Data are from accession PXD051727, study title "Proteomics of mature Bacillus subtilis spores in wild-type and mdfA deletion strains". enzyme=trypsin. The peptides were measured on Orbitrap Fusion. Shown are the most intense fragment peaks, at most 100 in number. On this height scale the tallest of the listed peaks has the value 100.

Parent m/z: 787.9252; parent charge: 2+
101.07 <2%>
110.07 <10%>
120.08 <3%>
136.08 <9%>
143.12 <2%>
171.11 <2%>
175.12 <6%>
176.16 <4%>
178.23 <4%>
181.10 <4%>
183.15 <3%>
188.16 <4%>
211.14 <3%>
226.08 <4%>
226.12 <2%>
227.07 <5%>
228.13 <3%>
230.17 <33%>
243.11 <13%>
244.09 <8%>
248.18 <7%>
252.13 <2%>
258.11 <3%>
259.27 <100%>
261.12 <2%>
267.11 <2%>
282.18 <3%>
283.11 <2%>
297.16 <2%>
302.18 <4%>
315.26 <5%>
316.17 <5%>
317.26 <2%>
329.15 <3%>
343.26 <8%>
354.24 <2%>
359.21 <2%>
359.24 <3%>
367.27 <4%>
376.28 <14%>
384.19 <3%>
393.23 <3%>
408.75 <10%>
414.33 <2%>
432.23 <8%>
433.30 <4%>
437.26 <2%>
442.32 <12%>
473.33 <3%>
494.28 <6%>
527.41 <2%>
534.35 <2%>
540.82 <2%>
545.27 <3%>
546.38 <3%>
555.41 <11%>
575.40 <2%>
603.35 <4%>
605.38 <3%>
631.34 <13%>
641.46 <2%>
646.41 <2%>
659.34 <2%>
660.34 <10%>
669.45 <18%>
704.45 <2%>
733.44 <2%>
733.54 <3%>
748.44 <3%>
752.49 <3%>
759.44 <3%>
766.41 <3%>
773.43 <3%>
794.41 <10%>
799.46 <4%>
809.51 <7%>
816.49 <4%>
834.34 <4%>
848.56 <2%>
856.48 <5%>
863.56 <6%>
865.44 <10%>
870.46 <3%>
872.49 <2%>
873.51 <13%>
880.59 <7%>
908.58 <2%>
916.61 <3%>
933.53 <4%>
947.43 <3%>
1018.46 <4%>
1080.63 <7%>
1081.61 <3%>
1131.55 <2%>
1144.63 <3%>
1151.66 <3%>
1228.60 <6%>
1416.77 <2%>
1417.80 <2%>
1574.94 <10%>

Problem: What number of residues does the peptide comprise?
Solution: It contains 13 residues.

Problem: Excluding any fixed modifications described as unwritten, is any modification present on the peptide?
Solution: Yes, namely a TMT 6/10/11-plex tag on the N-terminus and oxidation on M5.

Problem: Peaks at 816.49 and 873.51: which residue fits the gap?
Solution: A gap of 57.02 fits glycine (G), residue mass 57.02.

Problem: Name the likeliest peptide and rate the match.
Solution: [TMT6plex]-IVINM[Oxidation]GVGDAVQN
Reliability: 99%
Close rivals: -

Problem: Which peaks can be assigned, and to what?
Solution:
101.07: Q immonium
230.17: intact tag
243.11: y2-H2O
244.09: y2-NH3
261.12: y2
315.26: a1
343.26: b1
414.33: a2
442.32: b2
527.41: a3
555.41: b3
641.46: a4
669.45: b4
752.49: b5-CH4SO
799.46: b5-NH3
809.51: b6-CH4SO
816.49: b5
856.48: b6-NH3
873.51: b6
908.58: b7-CH4SO
1080.63: b9-CH4SO
1144.63: b9

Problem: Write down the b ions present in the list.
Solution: b1, b2, b3, b4, b5, b6 and b9.

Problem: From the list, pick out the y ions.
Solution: y2.